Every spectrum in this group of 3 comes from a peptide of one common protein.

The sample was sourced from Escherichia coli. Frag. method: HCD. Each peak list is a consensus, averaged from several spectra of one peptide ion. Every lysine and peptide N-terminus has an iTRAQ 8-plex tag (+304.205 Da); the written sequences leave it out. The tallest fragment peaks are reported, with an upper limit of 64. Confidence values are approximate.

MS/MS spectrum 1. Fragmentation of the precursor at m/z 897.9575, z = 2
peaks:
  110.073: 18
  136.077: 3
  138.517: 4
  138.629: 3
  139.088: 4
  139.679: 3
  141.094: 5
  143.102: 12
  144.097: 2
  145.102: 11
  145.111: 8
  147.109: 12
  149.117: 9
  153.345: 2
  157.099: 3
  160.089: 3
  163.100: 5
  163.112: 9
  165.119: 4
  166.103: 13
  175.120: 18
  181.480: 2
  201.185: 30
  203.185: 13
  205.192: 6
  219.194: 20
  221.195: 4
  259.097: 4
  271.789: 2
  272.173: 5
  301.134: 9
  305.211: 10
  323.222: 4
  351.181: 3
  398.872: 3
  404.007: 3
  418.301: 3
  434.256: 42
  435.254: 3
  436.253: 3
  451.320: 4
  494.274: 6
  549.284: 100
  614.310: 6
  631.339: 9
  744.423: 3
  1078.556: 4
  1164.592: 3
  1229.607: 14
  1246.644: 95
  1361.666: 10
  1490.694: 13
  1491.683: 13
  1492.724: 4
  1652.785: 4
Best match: EDPAGNYIHYGVR (99%)
Assigned peaks: immonium H (110.073), immonium Y (136.077), int. GV (157.099), y1 (175.120), int. HY (301.134), tag ion (305.211), b1 (434.256), b1 iso1 (435.254), y4 (494.274), b2 (549.284), y5-NH3 (614.310), y5 (631.339), y6 (744.423), y9 (1078.556), b8 (1164.592), y11-NH3 (1229.607), y11 (1246.644), y12 (1361.666)

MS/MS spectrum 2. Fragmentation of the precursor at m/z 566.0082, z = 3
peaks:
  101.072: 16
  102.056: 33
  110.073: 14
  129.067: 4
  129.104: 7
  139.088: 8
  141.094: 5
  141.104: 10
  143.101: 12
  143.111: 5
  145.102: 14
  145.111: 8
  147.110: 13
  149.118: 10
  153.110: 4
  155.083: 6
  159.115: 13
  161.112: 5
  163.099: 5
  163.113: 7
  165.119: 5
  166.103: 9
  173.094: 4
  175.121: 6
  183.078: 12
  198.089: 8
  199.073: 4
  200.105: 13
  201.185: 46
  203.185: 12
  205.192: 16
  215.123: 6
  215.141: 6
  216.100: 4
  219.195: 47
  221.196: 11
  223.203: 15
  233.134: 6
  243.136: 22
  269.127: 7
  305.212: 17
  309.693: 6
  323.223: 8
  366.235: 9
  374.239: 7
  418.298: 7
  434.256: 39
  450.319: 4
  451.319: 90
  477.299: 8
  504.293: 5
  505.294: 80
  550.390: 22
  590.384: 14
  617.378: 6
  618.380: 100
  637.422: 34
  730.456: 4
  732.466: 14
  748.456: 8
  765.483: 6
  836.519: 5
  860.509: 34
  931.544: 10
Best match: EAILEAQSVK (99%)
Assigned peaks: immonium Q (101.072), immonium E (102.056), int. QS-H2O (198.089), int. AQ (200.105), int. LE-CO (215.141), int. QS (216.100), int. LE (243.136), tag ion (305.212), y4-H2O²⁺ (374.239), b1 (434.256), y1 (451.319), a2 (477.299), b2 (505.294), y2 (550.390), a3 (590.384), b3 (618.380), y3 (637.422), y4-NH3 (748.456), y4 (765.483), y5 (836.519), b5 (860.509), b6 (931.544)

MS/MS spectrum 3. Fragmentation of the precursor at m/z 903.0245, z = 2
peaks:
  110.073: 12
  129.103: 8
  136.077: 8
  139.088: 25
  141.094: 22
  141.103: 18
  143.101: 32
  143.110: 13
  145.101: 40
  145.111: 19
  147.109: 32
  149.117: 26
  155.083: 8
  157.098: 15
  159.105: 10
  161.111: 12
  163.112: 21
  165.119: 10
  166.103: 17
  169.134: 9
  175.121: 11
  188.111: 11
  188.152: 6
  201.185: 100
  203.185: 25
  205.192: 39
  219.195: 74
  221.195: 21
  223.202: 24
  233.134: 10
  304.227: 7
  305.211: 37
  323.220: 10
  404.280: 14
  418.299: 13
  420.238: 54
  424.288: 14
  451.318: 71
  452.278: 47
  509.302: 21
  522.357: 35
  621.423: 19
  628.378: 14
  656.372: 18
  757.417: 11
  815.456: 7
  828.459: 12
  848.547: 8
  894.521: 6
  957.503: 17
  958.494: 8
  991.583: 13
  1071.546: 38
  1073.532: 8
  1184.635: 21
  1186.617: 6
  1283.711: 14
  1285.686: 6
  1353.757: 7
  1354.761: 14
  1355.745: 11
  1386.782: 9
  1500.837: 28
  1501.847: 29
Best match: FGFTAENIVAK (99%)
Assigned peaks: tag ion (305.211), a1 (424.288), y1 (451.318), b1 (452.278), b2 (509.302), y2 (522.357), y3 (621.423), a3 (628.378), b3 (656.372), b4 (757.417), b5 (828.459), y5 (848.547), precursor-NH3²⁺ (894.521), b6 (957.503), b6 iso1 (958.494), b7 (1071.546), b8 (1184.635), b9 (1283.711), y10 (1353.757), b10 (1354.761), b10 iso1 (1355.745)

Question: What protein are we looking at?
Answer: Transketolase 2 (tktB, P33570).

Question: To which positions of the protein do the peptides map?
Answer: EAILEAQSVK (225-234), EDPAGNYIHYGVR (397-409), FGFTAENIVAK (647-657).

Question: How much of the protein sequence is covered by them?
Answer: 34 of the 667 residues, or 5%.